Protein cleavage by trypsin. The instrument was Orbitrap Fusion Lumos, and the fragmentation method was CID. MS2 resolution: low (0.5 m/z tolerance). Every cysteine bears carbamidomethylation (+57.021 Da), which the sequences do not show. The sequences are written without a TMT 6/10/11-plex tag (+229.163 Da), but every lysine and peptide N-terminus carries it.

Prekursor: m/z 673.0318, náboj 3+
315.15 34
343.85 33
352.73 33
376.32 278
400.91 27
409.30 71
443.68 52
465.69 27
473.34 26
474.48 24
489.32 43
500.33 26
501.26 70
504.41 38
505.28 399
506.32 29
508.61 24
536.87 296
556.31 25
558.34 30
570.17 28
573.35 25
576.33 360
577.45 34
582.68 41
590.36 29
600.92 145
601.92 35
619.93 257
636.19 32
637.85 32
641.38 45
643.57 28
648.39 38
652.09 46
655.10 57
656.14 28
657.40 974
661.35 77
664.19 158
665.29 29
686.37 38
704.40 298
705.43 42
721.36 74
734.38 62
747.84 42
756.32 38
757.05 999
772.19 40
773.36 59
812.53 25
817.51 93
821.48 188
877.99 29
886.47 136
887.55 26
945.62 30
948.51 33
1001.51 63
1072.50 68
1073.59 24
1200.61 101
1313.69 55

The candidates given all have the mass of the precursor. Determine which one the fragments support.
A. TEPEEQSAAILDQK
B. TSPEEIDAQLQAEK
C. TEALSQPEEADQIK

B fits best. The counts of b and y ions that match are 4 for A, 16 for B and 3 for C.

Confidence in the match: 99%
Matched peaks: 352.73 y4²⁺, 376.32 y1, 501.26 b7²⁺, 505.28 y2, 506.32 y2 iso1, 536.87 b8²⁺, 558.34 y3-H2O, 576.33 y3, 577.45 y3 iso1, 600.92 b9²⁺, 657.40 b10²⁺, 686.37 y4-H2O, 704.40 y4, 705.43 y4 iso1, 721.36 b11²⁺, 757.05 b12²⁺, 773.36 b5, 817.51 y5, 821.48 b13²⁺, 886.47 b6, 887.55 b6 iso1, 945.62 y6, 1001.51 b7, 1072.50 b8, 1073.59 b8 iso1, 1200.61 b9, 1313.69 b10